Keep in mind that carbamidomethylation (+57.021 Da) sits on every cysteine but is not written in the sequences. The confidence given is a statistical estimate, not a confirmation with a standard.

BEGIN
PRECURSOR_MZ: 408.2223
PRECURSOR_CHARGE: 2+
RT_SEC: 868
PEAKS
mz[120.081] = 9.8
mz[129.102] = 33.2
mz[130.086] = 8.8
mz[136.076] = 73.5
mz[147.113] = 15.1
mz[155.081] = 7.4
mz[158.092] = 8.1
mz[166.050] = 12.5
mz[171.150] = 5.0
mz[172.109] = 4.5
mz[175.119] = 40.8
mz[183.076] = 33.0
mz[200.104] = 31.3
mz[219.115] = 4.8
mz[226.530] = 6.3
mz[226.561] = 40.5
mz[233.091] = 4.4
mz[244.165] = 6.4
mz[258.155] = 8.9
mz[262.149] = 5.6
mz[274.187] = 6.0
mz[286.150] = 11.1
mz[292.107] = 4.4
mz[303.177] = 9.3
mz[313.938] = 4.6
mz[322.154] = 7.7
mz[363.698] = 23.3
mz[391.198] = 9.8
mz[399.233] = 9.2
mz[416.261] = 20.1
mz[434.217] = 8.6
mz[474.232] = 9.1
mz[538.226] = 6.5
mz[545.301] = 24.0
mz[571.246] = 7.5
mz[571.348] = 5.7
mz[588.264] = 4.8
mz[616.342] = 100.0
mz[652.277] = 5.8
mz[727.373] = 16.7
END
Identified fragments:
mz,ion
175.119,y1
303.177,y2
416.261,y3
545.301,y4
616.342,y5
200.104,b2
158.092,y1-NH3
286.150,y2-NH3
399.233,y3-NH3
727.373,y6-NH3
363.698,y6-H2O++
183.076,b2-NH3
172.109,a2
Putative peptide: AQAELQR
Estimated probability: 99%
Mods: none
Chemical formula: C33H58N12O12
Calculated monoisotopic mass: 814.4297 Da
Precursor mass error: +0.4 ppm
Cleavages seen: 5 of 6
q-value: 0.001
Precursor neutral mass: 814.430 Da
Residues the ladder does not order: A1-Q2

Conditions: Organism of origin: Fervidobacterium changbaicum. Recorded for this sample: strain: CBS-1; genome: CP026721. The sample was digested using trypsin. Spectrometer: Orbitrap Exploris 480.